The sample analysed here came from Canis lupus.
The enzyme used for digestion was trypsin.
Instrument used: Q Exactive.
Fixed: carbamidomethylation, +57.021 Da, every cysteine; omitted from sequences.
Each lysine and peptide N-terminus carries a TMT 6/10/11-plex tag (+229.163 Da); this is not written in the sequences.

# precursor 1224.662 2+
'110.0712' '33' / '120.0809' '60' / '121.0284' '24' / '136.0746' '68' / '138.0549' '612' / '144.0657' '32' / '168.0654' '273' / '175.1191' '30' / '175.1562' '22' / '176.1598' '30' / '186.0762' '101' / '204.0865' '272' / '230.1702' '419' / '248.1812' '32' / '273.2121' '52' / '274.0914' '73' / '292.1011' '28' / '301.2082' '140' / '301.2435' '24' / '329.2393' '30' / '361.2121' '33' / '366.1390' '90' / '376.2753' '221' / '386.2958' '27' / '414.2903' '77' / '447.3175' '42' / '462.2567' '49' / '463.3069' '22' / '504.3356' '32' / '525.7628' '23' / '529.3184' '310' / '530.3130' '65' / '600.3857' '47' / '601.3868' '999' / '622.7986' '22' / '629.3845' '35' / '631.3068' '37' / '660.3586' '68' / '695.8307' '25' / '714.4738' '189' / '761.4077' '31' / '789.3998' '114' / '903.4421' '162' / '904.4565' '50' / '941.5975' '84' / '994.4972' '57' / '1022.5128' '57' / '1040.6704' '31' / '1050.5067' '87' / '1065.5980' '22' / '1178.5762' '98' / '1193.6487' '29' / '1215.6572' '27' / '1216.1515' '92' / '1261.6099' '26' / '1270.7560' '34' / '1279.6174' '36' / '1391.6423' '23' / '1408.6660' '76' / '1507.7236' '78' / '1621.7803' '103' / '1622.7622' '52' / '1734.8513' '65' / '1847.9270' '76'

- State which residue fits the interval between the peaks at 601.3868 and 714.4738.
  The separation is 113.0870, consistent with leucine or isoleucine (L/I) at residue mass 113.0841.

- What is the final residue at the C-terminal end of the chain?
  K (lysine).

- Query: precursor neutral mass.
  It comes to 2447.309 Da, via (m/z − 1.00728) × 2.

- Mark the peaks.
  y1+ at 376.2753, y2+ at 447.3175, y3+ at 504.3356, y4+ at 601.3868, y5+ at 714.4738, y7+ at 941.5975, y8+ at 1040.6704, y10+ at 1270.7560, b1+ at 301.2082, b2+ at 414.2903, b3+ at 529.3184, b4+ at 660.3586, b5+ at 789.3998, b6+ at 903.4421, b7+ at 1050.5067, b8+ at 1178.5762, b9+ at 1279.6174, b10+ at 1408.6660, b11+ at 1507.7236, b12+ at 1621.7803, b13+ at 1734.8513, b14+ at 1847.9270, b9-H2O+ at 1261.6099, b10-NH3+ at 1391.6423, a1+ at 273.2121, a2+ at 386.2958, a5+ at 761.4077, a7+ at 1022.5128, precursor-H2O++ at 1215.6572, precursor-NH3++ at 1216.1515, Imm-F at 120.0809, intact tag at 230.1702

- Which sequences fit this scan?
  ALDMENFQTEVNILPGAK
Posterior probability: 99%